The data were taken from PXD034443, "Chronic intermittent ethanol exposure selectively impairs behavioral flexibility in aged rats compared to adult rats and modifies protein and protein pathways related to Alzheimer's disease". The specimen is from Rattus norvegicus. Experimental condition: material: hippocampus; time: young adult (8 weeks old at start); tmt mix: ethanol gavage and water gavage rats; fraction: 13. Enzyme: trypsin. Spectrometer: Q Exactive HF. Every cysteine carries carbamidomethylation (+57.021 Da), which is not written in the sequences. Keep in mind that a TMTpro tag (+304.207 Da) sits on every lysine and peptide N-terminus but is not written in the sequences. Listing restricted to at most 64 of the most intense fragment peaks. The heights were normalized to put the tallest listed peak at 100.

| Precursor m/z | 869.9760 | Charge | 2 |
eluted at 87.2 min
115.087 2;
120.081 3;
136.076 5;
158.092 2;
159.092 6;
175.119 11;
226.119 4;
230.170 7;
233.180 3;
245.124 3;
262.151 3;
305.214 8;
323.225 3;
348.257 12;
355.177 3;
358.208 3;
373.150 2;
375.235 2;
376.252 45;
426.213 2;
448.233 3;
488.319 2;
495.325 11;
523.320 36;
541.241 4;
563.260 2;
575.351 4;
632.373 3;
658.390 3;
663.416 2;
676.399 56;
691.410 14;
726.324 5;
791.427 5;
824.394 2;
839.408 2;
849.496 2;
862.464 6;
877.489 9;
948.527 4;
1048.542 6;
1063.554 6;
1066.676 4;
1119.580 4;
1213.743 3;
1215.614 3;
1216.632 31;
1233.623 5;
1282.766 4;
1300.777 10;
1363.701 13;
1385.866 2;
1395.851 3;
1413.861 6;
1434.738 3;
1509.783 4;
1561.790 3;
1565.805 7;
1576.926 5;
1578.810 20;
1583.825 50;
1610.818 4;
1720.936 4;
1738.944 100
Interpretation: AFPAWADTSILSR - confident
Calculated monoisotopic mass: 1737.9375 Da; Precursor error: -0.0 ppm; Intensity explained: 71%; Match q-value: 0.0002
Assignments: 120.081 -> immonium F, 158.092 -> y1-NH3, 159.092 -> immonium W, 175.119 -> y1, 245.124 -> y2-NH3, 262.151 -> y2, 305.214 -> intact tag, 348.257 -> a1, 355.177 -> internal PAW, 358.208 -> y3-NH3, 373.150 -> internal WAD, 375.235 -> y3, 376.252 -> b1, 426.213 -> internal PAWA, 488.319 -> y4, 495.325 -> a2, 523.320 -> b2, 541.241 -> internal PAWAD, 575.351 -> y5, 658.390 -> y6-H2O, 663.416 -> a4, 676.399 -> y6, 691.410 -> b4, 791.427 -> y7, 849.496 -> a5, 862.464 -> y8, 877.489 -> b5, 948.527 -> b6, 1048.542 -> y9, 1063.554 -> b7, 1119.580 -> y10, 1216.632 -> y11, 1233.623 -> b9-H2O, 1363.701 -> y12, 1738.944 -> parent